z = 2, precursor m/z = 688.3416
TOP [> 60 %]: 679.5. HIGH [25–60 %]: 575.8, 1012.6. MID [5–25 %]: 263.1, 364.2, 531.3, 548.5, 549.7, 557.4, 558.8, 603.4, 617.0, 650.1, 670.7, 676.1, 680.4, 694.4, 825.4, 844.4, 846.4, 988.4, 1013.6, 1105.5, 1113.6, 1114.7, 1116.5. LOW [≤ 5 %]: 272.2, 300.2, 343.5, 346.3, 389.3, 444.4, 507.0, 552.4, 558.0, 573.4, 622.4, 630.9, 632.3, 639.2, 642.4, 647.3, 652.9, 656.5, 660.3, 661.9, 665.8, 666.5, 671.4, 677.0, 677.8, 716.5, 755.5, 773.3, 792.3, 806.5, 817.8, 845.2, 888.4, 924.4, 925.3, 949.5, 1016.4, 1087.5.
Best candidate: DM[+15.9949]TPAQIDEVLK
Chance of being right: 0.99
Modified residues: oxidation on M2
Monoisotopic mass: 1374.6701 Da
Precursor error: -1.0 ppm
Share of listed intensity explained: 49%
Backbone bonds with an ion: 7 of 11
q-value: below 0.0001
Source protein: Sodium/potassium-transporting ATPase subunit alpha (CGI_10005591, K1R0L4)
Location: 699-710
Residues whose order the peaks leave open: P4-Q6, E9-V10, L11-K12
Assignments:
mz,ion
263.1,b2
364.2,b3
548.5,y10-H2O++
557.4,y10++
603.4,y5
630.9,y11++
632.3,a6
660.3,b6
679.5,prec-H2O++
716.5,y6
773.3,b7
888.4,b8
1012.6,y9
1013.6,y9 isotope
1113.6,y10
1114.7,y10 isotope
1116.5,b10

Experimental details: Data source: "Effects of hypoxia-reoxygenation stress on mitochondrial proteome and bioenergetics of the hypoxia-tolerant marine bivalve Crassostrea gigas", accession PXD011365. The sample was taken from Magallana gigas. Recorded for this sample: material: gill mitochondria; extract: phosphoprotein-enriched mitochondrial proteins. The proteins had been digested by trypsin. Fragment tolerance: 0.5 m/z.